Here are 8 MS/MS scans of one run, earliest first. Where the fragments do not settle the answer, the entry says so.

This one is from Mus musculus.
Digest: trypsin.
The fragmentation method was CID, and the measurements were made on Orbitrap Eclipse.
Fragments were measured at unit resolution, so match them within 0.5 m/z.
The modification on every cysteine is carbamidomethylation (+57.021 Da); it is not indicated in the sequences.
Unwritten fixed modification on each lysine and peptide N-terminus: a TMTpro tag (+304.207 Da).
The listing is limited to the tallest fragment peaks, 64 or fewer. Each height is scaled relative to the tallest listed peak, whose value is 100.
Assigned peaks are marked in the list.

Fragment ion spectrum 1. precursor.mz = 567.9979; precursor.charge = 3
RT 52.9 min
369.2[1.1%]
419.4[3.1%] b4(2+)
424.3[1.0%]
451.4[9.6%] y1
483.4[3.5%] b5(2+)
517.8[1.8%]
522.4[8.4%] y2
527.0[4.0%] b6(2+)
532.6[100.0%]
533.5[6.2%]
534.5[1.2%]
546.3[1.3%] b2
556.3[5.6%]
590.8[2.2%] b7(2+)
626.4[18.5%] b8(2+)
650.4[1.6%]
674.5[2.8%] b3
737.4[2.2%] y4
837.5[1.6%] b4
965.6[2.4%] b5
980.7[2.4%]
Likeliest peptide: LQQYQSQAK
Estimated probability: 0.90
Competing matches: none close
Modified residues: only the fixed ones
Source protein: Vesicle-trafficking protein SEC22b (Sec22b, O08547)
Specificity: one end was not made by the enzyme
Residues the ladder does not order: L1-Q2

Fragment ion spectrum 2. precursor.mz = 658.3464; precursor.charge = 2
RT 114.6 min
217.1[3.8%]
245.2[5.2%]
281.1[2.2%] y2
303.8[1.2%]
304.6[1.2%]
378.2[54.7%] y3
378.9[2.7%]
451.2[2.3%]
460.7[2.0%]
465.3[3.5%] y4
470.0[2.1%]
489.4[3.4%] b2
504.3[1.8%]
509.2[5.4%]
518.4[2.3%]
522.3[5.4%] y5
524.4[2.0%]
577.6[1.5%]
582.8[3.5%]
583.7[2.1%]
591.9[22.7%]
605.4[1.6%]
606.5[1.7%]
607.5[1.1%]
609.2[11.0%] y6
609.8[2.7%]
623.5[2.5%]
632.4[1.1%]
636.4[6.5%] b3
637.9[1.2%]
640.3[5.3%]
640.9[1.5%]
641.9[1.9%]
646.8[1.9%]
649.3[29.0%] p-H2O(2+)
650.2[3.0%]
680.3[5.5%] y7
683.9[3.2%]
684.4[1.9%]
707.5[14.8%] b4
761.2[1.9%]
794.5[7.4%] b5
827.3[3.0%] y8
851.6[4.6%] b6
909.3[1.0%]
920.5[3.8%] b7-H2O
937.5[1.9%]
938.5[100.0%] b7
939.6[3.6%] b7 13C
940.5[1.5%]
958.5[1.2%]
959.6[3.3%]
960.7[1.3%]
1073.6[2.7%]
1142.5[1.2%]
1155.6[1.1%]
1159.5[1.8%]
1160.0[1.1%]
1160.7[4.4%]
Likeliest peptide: AIFASGSPFD
Estimated probability: 0.99
Competing matches: none close
Modified residues: only the fixed ones
Source protein: NADP-dependent malic enzyme (Me1, P06801)
Specificity: one end was not made by the enzyme
Residues the ladder does not order: A1-I2, F9-D10

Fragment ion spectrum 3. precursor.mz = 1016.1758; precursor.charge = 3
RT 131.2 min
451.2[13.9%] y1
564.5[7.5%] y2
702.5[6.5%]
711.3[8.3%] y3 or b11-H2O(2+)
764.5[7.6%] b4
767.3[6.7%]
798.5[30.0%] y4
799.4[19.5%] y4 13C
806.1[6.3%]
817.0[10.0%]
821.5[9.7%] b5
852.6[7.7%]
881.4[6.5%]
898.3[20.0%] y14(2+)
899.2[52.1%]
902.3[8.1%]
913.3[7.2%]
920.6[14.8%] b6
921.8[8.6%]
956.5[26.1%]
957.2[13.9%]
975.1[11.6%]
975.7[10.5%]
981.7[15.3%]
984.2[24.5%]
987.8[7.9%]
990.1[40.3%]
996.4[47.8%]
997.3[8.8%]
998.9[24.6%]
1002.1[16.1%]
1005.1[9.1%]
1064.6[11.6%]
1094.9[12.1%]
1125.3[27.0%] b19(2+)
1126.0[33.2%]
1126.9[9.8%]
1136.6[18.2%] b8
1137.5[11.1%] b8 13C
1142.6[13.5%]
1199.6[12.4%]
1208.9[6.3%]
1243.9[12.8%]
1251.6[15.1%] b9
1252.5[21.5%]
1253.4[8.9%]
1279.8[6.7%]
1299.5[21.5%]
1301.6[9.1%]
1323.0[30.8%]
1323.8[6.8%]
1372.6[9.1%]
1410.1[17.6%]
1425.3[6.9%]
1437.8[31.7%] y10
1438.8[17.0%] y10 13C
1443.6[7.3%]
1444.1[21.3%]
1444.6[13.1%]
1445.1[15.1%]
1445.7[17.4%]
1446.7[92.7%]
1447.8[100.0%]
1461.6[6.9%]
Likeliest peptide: VSCLGVTDDGMAVATGSWDSFLK and a sodium ion in place of a proton (+21.982 Da), position not fixed by the fragments
Estimated probability: 0.40
Competing matches: none close

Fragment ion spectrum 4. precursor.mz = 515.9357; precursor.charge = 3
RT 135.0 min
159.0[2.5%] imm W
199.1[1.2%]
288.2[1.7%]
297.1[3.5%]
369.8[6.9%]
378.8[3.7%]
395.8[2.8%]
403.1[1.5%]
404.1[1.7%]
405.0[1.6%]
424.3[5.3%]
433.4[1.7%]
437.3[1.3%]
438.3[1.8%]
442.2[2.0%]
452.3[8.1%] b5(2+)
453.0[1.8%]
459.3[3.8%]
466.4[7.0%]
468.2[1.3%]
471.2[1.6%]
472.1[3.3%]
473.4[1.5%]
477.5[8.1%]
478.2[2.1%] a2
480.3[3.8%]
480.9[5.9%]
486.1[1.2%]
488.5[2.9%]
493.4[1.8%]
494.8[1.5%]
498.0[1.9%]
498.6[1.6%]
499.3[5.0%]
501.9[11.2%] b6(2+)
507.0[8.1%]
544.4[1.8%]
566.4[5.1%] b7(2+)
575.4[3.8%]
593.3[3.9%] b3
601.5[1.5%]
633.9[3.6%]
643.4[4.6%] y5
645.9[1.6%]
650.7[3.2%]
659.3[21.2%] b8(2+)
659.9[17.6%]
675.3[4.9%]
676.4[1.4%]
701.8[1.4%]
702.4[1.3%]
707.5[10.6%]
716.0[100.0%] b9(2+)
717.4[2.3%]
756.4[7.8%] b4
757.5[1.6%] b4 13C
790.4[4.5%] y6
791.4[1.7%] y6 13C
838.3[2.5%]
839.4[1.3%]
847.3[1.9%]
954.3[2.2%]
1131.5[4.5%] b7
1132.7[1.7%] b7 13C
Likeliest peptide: NSSYFVEWIP
Estimated probability: 0.90
Competing matches: none close
Modified residues: only the fixed ones
Specificity: one end was not made by the enzyme
Residues the ladder does not order: N1-S3

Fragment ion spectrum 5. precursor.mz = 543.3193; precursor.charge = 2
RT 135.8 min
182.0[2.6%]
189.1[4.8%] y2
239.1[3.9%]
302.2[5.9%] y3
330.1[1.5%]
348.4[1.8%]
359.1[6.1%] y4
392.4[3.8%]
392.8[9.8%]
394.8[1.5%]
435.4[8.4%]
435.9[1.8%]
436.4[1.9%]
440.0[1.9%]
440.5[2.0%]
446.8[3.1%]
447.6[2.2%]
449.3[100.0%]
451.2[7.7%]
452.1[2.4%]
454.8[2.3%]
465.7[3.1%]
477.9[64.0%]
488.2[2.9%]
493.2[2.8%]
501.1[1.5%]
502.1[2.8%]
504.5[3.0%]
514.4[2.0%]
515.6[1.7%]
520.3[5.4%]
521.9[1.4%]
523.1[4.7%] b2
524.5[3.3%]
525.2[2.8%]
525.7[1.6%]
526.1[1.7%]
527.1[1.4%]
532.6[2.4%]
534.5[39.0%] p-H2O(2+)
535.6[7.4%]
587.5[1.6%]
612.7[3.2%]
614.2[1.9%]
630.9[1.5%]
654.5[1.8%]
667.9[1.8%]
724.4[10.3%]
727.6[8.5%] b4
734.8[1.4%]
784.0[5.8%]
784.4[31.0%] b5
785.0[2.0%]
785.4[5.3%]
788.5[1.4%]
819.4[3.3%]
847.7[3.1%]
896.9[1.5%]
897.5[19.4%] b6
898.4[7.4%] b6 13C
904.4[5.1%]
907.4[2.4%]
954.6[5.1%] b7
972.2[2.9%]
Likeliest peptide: FAGFGIGL
Estimated probability: 0.99
Competing matches: none close
Modified residues: only the fixed ones
Source protein: Mitochondrial outer membrane protein SLC25A46 (Slc25a46, Q9CQS4)
Specificity: one end was not made by the enzyme
Residues the ladder does not order: F1-A2, G3-F4

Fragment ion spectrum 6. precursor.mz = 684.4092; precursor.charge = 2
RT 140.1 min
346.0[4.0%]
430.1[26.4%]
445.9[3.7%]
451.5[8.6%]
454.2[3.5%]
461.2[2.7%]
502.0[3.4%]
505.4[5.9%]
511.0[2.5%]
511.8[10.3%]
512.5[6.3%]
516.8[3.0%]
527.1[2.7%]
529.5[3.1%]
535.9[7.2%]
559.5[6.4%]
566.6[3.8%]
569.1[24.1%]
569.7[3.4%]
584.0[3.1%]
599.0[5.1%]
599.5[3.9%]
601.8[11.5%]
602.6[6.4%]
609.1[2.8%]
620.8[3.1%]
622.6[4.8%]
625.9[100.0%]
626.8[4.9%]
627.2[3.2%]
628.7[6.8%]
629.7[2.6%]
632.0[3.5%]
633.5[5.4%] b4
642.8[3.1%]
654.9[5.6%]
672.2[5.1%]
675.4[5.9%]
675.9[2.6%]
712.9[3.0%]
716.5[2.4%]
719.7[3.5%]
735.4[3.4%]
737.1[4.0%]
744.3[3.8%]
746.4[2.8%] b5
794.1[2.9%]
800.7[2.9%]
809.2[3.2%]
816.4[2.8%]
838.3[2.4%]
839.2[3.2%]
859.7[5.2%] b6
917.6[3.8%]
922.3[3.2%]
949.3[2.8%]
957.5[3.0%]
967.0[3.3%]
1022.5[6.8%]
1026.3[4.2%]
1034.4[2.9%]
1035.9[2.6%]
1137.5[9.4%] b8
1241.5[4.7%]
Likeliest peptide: ATGVLLYDLV
Estimated probability: 0.80
Competing matches: none close

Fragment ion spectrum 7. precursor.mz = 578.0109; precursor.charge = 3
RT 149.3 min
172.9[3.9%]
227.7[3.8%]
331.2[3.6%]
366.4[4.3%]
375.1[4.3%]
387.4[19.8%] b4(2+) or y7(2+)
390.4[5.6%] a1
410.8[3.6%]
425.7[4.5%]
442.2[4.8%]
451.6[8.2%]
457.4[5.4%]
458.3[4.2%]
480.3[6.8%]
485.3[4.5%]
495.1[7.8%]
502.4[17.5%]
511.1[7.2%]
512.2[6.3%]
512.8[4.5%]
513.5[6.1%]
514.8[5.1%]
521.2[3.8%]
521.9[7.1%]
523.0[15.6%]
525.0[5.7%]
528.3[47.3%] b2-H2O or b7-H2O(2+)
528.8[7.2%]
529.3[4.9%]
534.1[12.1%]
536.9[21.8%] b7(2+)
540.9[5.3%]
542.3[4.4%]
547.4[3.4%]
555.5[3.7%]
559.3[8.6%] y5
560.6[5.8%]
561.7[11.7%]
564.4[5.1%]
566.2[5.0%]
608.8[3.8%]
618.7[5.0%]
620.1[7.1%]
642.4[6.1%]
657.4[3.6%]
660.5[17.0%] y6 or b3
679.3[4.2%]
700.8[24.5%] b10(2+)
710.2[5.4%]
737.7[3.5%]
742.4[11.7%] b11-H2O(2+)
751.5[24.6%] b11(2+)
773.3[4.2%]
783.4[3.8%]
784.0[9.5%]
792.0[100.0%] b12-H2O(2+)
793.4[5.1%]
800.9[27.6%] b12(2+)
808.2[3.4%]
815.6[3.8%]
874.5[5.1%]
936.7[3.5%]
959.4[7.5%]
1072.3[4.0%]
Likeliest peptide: LQNLDALTNLTVL
Estimated probability: 0.75
Competing matches: none close

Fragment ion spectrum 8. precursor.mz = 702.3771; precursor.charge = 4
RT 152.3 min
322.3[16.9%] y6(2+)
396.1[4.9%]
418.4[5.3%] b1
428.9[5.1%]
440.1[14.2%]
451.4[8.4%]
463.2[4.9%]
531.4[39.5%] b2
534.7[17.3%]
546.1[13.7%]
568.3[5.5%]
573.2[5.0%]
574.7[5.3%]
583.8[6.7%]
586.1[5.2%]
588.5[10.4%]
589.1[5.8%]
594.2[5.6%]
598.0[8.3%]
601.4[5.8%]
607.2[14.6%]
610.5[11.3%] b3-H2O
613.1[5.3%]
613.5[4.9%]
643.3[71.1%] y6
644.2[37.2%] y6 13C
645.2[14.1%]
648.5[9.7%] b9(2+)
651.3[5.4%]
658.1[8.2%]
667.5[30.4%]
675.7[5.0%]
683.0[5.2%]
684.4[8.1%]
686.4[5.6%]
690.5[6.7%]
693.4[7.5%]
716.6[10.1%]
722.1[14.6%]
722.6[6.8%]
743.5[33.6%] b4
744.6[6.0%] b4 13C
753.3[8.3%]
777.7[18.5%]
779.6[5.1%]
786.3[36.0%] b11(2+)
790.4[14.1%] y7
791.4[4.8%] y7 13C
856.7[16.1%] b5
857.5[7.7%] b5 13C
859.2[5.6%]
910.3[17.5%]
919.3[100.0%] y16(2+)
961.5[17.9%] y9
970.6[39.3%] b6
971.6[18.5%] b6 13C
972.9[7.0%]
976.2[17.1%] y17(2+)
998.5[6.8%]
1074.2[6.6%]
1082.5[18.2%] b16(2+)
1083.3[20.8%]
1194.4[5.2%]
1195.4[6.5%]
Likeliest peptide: LLPDLNPVEQFFQGNFPGSVQR
Estimated probability: 0.90
Competing matches: none close
Modified residues: only the fixed ones
Source protein: Retinal-specific phospholipid-transporting ATPase ABCA4 (Abca4, O35600)
Specificity: one end was not made by the enzyme
Residues the ladder does not order: P3-D4, P7-E9, Q10-F11, F12-Q13, G14-N15, P17-R22